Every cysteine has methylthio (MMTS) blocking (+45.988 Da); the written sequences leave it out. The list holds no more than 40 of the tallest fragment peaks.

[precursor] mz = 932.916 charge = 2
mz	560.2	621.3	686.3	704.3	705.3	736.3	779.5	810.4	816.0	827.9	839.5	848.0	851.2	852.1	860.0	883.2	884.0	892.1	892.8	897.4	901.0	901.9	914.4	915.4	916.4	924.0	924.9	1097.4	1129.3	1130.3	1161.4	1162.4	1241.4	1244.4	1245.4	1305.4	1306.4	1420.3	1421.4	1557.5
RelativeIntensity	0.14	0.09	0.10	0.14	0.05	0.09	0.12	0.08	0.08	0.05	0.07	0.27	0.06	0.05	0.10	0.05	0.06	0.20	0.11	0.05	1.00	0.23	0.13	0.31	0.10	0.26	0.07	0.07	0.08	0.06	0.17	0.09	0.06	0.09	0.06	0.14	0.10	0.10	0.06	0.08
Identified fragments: 621.3 is y5, 736.3 is y6, 851.2 is y7, 1161.4 is y10, 1305.4 is y12, 1420.3 is y13, 1557.5 is y14, 779.5 is y14^2, 848.0 is y15^2, 560.2 is b5, 704.3 is b7, 1129.3 is b11, 1244.4 is b12, 810.4 is b15^2, 860.0 is b16^2, 686.3 is b7-H2O, 924.0 is p-H2O^2, 705.3 is b7 isotope, 1130.3 is b11 isotope, 1162.4 is y10 isotope, 1245.4 is b12 isotope, 1306.4 is y12 isotope, 1421.4 is y13 isotope
Proposed peptides: {"VAHHDGSPVNDDNNM(+15.99)VK": "99%"}
PTMs: oxidation on M15 | Chemical formula: C75H117N25O29S | Theoretical neutral mass: 1863.8170 Da | Matched intensity: 48% | Backbone bonds with an ion: 10 of 16 | Taxon: Bemisia tabaci | Precursor neutral mass: 1863.817 Da

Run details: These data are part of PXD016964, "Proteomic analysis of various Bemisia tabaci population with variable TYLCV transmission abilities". The sample was obtained from Bemisia tabaci. The sample: material: whole adult insects; medium: cotton seedlings. The peptides result from digestion with trypsin. The instrument used was LTQ Orbitrap Velos. Expect fragment mass errors of up to 0.5 m/z.